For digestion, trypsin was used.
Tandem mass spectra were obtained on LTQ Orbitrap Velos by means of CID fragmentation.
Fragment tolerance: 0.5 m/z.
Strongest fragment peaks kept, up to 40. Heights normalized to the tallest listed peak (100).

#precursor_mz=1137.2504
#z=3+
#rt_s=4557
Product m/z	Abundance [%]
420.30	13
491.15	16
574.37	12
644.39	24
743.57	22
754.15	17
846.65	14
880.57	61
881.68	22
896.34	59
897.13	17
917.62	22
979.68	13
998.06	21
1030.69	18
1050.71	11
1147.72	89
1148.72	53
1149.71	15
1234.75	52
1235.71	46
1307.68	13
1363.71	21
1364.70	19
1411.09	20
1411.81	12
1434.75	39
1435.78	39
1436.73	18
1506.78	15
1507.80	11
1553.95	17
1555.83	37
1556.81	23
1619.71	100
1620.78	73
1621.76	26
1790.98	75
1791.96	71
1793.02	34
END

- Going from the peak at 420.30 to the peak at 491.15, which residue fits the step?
  The spacing of 70.85 matches alanine (A), whose residue mass is 71.04.

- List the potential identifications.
  [+42.0106]-M[+15.9949]DDAVGDLK[+304.2054]QALPC[+57.0215]VAESPAVHVEVLQR (99%)

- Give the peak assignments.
  420.30 [b3], 491.15 [b4], 574.37 [y10(2+)], 644.39 [y5], 743.57 [y6], 754.15 [b11(2+)], 880.57 [y7], 881.68 [y7 M+1], 896.34 [y16(2+)], 979.68 [y8 or b15-H2O(2+)], 1050.71 [y9], 1147.72 [y10], 1148.72 [y10 M+1], 1234.75 [y11], 1235.71 [y11 M+1], 1307.68 [b9], 1363.71 [y12], 1364.70 [y12 M+1], 1411.09 [y23(2+)], 1434.75 [y13], 1506.78 [b11], 1507.80 [b11 M+1], 1790.98 [y16], 1791.96 [y16 M+1]